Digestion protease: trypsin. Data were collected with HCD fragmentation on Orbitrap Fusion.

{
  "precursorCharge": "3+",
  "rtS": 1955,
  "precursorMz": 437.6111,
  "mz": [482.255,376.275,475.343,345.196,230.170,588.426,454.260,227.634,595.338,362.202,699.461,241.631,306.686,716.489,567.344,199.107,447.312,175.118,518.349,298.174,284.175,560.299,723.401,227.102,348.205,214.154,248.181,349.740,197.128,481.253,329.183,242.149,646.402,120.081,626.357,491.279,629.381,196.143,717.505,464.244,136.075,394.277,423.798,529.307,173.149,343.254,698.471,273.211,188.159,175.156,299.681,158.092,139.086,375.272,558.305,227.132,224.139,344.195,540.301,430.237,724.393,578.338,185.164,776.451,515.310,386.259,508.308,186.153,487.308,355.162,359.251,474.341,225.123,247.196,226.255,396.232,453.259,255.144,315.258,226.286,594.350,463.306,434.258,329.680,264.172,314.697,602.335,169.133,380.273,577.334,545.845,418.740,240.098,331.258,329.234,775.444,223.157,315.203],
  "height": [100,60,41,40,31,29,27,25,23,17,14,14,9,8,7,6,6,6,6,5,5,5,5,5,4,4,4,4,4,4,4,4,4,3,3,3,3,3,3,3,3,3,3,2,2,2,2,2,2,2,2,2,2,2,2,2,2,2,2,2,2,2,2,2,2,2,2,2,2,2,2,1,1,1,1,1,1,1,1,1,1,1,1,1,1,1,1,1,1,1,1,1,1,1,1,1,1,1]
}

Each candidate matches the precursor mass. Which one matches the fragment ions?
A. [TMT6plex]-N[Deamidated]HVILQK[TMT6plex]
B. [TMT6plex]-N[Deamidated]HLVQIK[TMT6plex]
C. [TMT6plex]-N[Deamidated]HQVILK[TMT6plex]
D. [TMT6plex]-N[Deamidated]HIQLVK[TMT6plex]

D fits best.

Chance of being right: 99%
Fragment matches:
376.275,y1
475.343,y2
588.426,y3
716.489,y4
345.196,b1
482.255,b2
241.631,b2 2+
595.338,b3
298.174,b3 2+
723.401,b4
362.202,b4 2+
418.740,b5 2+
359.251,y1-NH3
698.471,y4-H2O
699.461,y4-NH3
464.244,b2-H2O
454.260,a2
567.344,a3
214.154,int(IQ-CO)
242.149,int(IQ)
230.170,tag ion